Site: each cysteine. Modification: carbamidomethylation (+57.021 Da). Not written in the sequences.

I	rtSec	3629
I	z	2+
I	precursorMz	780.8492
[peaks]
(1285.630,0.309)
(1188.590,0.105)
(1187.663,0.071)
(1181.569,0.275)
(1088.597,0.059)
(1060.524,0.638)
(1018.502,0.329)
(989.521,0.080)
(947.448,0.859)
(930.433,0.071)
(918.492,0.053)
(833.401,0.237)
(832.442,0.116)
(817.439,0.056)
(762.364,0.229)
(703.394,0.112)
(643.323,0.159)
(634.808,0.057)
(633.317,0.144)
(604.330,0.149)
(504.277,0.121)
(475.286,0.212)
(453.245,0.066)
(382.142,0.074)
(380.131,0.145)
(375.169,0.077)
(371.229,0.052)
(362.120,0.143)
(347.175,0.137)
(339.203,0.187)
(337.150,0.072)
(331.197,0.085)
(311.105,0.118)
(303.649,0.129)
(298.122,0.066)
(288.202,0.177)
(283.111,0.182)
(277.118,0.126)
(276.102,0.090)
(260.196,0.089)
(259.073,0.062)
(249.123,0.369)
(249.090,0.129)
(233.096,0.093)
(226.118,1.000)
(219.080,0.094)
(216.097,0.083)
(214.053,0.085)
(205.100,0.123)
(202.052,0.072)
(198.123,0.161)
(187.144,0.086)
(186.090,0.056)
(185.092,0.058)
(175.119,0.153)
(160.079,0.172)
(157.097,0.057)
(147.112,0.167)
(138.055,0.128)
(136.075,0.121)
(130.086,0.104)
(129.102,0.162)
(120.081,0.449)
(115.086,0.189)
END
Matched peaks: 129.102 [y1-18]; 130.086 [y1-17]; 136.075 [immonium Y]; 147.112 [y1]; 205.100 [a2]; 233.096 [b2]; 260.196 [y2]; 362.120 [b3-18]; 371.229 [y3-17]; 380.131 [b3]; 382.142 [internal-M(ox)YA]; 475.286 [y4]; 604.330 [y5]; 703.394 [y6]; 832.442 [y7]; 930.433 [y8-17]; 1018.502 [y9]; 1181.569 [y10]
First choice: MTM(ox)YADEVESQLK [low]; alternatively M(ox)TMYADEVESQLK [low]
Protein match: Nuclear cap-binding protein subunit 3 (NCBP3, Q53F19) | Protein positions: 422-434 | Species: Homo sapiens
Probable co-eluting peptide: FEPQINAEESEIR, charge 2, m/z 781.38; its peaks: 175.119 [y1]; 277.118 [b2]; 288.202 [y2]; 504.277 [y4]; 633.317 [y5]; 762.364 [y6]; 833.401 [y7]; 947.448 [y8]; 1060.524 [y9]; 1188.590 [y10]; 1285.630 [y11]

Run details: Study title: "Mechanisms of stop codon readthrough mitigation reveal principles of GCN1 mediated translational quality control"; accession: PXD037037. Species listed for the study: Caenorhabditis elegans and Homo sapiens. The digest was prepared with trypsin. Spectra were acquired by HCD fragmentation; the instrument was Q Exactive HF.